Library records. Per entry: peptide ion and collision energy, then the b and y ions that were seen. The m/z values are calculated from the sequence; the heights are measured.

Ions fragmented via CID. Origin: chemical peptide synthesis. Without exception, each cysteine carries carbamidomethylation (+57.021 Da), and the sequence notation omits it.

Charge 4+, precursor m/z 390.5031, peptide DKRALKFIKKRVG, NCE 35
230.16 17 y(4) 2+
283.19 4 y(7) 3+
287.18 4 b(7) 3+
294.20 17 y(5) 2+
324.87 8 b(8) 3+
325.89 21 y(8) 3+
331.21 21 y(3)
350.75 21 y(6) 2+
356.73 12 b(6) 2+
363.58 21 y(9) 3+
367.57 67 b(9) 3+
410.27 8 b(10) 3+
424.28 46 y(7) 2+
430.26 17 b(7) 2+
439.29 46 y(11) 3+
459.30 100 y(4)
462.30 8 b(11) 3+
471.27 12 b(4)
481.99 33 y(12) 3+
486.80 33 b(8) 2+
488.33 42 y(8) 2+
544.87 8 y(9) 2+
550.85 17 b(9) 2+
580.39 17 y(10) 2+
584.35 8 b(5)
587.40 21 y(5)

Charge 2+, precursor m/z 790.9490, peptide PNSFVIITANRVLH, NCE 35
269.16 10 y(2)
299.14 10 b(3)
368.23 4 y(3)
446.20 13 b(4)
518.82 3 y(9) 2+
524.33 9 y(4)
545.27 26 b(5)
568.35 2 y(10) 2+
607.34 9 b(11) 2+
638.37 34 y(5)
656.87 15 b(12) 2+
658.36 35 b(6)
685.40 14 y(12) 2+
709.41 45 y(6)
713.41 15 b(13) 2+
742.42 13 y(13) 2+
771.44 26 b(7)
810.46 86 y(7)
872.49 11 b(8)
923.54 85 y(8)
943.52 5 b(9)
1036.63 86 y(9)
1057.57 4 b(10)
1135.69 25 y(10)
1213.67 10 b(11)
1282.76 6 y(11)
1312.74 36 b(12)
1369.80 3 y(12)
1425.82 100 b(13)

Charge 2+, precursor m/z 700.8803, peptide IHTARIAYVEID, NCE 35
247.13 4 y(2)
251.15 6 b(2)
352.20 1 b(3)
376.17 4 y(3)
463.76 5 b(8) 2+
475.24 5 y(4)
513.30 13 b(9) 2+
575.81 1 y(10) 2+
577.82 100 b(10) 2+
579.34 5 b(5)
634.36 98 b(11) 2+
638.30 7 y(5)
644.34 6 y(11) 2+
692.42 19 b(6)
763.46 14 b(7)
926.52 16 b(8)
1025.59 31 b(9)
1049.56 2 y(9)
1150.61 12 y(10)
1154.63 12 b(10)

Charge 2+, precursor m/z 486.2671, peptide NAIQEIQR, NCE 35
175.12 6 y(1)
186.09 13 b(2)
299.17 51 b(3)
303.18 10 y(2)
337.19 2 y(5) 2+
393.73 18 y(6) 2+
416.26 9 y(3)
427.23 4 b(4)
429.25 5 y(7) 2+
545.30 25 y(4)
556.27 5 b(5)
669.36 6 b(6)
673.36 100 y(5)
786.45 45 y(6)
797.42 6 b(7)

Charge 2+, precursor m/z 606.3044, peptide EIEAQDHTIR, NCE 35
288.20 18 y(2)
389.25 36 y(3)
420.72 36 y(7) 2+
485.24 100 y(8) 2+
526.31 55 y(4)
541.78 36 y(9) 2+
641.34 73 y(5)
769.40 64 y(6)
823.36 18 b(7)
840.43 73 y(7)
969.47 64 y(8)
1037.49 9 b(9)

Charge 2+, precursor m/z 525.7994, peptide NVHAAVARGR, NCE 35
175.12 7 y(1)
214.12 3 b(2)
232.14 7 y(2)
315.20 3 y(6) 2+
332.18 3 b(7) 2+
350.71 3 y(7) 2+
351.18 24 b(3)
388.24 6 y(3)
410.23 42 b(8) 2+
419.24 100 y(8) 2+
422.21 18 b(4)
438.74 6 b(9) 2+
459.28 13 y(4)
468.78 21 y(9) 2+
493.25 14 b(5)
558.35 8 y(5)
592.32 8 b(6)
629.38 25 y(6)
663.36 6 b(7)
700.42 30 y(7)
819.46 7 b(8)
837.48 8 y(8)
876.48 10 b(9)

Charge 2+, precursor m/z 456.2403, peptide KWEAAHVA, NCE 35
189.12 7 y(2)
315.18 2 b(2)
326.18 4 y(3)
362.18 100 b(6) 2+
392.19 2 y(7) 2+
397.22 16 y(4)
411.72 52 b(7) 2+
444.22 2 b(3)
468.26 5 y(5)
515.26 2 b(4)
586.30 9 b(5)
597.30 12 y(6)
723.36 34 b(6)
783.38 37 y(7)

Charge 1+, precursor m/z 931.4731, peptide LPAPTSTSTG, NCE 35
365.17 1 y(4)
452.20 4 y(5)
480.28 6 b(5)
553.25 1 y(6)
567.31 3 b(6)
650.30 100 y(7)
668.36 7 b(7)
721.34 18 y(8)
755.39 6 b(8)
818.39 17 y(9)
856.44 6 b(9)

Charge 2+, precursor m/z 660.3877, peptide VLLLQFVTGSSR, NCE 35
213.16 20 b(2)
262.15 11 y(2)
326.24 45 b(3)
349.18 21 y(3)
377.20 2 y(7) 2+
406.20 79 y(4)
439.33 25 b(4)
441.23 6 y(8) 2+
497.77 5 y(9) 2+
507.25 83 y(5)
554.31 40 y(10) 2+
567.39 31 b(5)
606.32 73 y(6)
610.85 11 y(11) 2+
714.45 31 b(6)
753.39 100 y(7)
813.52 43 b(7)
881.45 100 y(8)
914.57 28 b(8)
971.59 13 b(9)
994.53 49 y(9)
1058.62 16 b(10)
1107.62 33 y(10)
1145.66 6 b(11)
1220.70 3 y(11)

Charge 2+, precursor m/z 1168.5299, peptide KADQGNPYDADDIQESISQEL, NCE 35
389.20 3 y(3)
443.22 2 b(4)
476.24 20 y(4)
500.25 3 b(5)
589.32 6 y(5)
614.29 32 b(6)
676.35 15 y(6)
711.34 3 b(7)
766.34 3 b(14) 2+
805.39 12 y(7)
830.86 4 b(15) 2+
874.41 48 b(8)
930.92 18 b(17) 2+
933.45 42 y(8)
974.43 12 b(18) 2+
989.43 60 b(9)
1038.46 37 b(19) 2+
1046.54 14 y(9)
1060.47 41 b(10)
1102.98 100 b(20) 2+
1175.50 11 b(11)
1276.59 10 y(11)
1290.52 27 b(12)
1347.63 20 y(12)
1403.61 93 b(13)
1462.65 15 y(13)
1531.67 49 b(14)
1625.72 3 y(14)
1660.71 64 b(15)
1722.77 61 y(15)
1747.74 19 b(16)
1836.81 2 y(16)
1860.82 85 b(17)
1893.83 5 y(17)
1947.86 18 b(18)

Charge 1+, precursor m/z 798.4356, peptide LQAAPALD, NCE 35
247.13 3 y(2)
313.19 1 b(3)
384.22 4 b(4)
415.22 100 y(4)
481.28 1 b(5)
486.26 15 y(5)
552.31 9 b(6)
557.29 11 y(6)
665.40 62 b(7)

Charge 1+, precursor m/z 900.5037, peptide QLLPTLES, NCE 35
348.18 1 y(3)
355.23 2 b(3)
452.29 1 b(4)
546.28 83 y(5)
553.33 12 b(5)
659.36 16 y(6)
666.42 43 b(6)
795.46 100 b(7)